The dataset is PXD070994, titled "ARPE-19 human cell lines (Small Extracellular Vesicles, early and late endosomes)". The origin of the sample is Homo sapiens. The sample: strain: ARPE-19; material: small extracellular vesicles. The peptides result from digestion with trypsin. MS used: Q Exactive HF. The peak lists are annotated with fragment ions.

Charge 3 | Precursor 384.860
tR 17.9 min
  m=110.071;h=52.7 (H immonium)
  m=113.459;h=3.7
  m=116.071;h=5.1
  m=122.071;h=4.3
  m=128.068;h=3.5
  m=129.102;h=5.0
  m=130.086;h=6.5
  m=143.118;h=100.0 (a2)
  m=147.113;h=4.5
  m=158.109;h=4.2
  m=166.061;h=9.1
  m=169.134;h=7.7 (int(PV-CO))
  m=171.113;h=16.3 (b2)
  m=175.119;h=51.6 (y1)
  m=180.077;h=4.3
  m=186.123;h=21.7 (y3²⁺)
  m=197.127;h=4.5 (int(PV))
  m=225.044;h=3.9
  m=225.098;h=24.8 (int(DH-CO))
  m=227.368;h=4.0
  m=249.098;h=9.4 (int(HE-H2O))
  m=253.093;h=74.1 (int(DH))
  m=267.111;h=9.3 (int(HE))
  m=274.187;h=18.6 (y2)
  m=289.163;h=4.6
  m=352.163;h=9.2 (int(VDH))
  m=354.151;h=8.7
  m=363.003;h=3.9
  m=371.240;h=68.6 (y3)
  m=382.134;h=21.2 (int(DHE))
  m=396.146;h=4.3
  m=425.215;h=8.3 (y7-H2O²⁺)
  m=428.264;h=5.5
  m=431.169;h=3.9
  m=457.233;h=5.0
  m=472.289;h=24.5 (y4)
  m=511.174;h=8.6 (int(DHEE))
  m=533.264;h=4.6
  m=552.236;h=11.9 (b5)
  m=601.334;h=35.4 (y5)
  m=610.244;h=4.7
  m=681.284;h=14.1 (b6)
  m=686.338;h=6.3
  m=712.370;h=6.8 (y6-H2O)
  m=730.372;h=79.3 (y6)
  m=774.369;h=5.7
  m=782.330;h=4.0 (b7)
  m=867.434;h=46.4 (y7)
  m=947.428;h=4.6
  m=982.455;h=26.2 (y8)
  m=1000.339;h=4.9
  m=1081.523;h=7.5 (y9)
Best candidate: AVDHEETPVR
Assignment confidence: 99%
Matched intensity: 86%
Backbone bonds with an ion: 9 of 9
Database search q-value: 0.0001
Precursor neutral mass: 1151.558 Da